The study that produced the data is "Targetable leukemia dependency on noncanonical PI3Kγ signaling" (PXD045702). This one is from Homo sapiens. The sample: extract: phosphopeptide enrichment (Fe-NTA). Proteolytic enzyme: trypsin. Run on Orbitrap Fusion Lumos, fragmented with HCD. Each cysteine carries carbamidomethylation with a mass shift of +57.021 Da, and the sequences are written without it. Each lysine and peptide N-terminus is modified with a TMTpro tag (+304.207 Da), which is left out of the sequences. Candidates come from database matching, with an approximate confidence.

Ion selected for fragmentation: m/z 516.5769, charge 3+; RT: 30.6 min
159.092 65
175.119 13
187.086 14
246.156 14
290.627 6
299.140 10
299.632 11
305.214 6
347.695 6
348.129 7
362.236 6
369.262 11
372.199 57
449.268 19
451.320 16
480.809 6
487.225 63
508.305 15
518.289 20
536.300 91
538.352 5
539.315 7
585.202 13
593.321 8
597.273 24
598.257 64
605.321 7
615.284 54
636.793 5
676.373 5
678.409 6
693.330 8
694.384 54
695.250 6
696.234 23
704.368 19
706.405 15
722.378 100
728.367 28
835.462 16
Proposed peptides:
1. GSSWLQDGS(ph)AR [high]
PTMs: phosphorylation on S9 | Calculated mass: 1546.7102 Da | Error: -0.8 ppm | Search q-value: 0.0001 | Protein: Ribosomal protein S6 kinase alpha-4 (RPS6KA4, O75676) | Location: 670-680 | Species: Homo sapiens | Measured neutral mass: 1546.709 Da | Stretches of unproven order: D7-S9
Annotation: 159.09 [imm(W)], 175.12 [y1], 246.16 [y2], 305.21 [cleaved tag], 348.13 [y6-18^2], 362.24 [b1], 372.20 [y4-98], 449.27 [b2], 487.23 [y5-98], 508.31 [a3], 518.29 [b3-18], 536.30 [b3], 585.20 [y5], 615.28 [y6-98], 694.38 [a4], 695.25 [y6-18], 696.23 [y6-17], 704.37 [b4-18], 722.38 [b4], 728.37 [y7-98], 835.46 [b5]